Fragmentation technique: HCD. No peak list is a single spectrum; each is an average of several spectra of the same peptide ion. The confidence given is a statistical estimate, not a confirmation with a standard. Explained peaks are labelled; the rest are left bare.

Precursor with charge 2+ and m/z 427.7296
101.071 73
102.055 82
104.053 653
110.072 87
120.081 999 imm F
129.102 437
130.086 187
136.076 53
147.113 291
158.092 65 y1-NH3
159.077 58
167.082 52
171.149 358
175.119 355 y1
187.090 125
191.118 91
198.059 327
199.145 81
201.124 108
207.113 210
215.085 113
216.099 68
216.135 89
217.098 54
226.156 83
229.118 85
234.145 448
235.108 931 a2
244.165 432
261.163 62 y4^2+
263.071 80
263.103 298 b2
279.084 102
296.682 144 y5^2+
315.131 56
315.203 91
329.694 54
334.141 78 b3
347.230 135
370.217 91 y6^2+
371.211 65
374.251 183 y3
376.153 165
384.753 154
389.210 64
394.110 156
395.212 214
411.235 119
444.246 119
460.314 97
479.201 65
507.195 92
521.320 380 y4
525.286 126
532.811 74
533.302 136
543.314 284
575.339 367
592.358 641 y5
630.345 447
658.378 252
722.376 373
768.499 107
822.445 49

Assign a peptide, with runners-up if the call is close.
DFAFAKR, probability 0.99

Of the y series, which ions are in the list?
y1, y3, y4, y5 and y6.

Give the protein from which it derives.
Cytochrome bd-I ubiquinol oxidase subunit 1 (cydA, P0ABJ9), residues 212 to 218.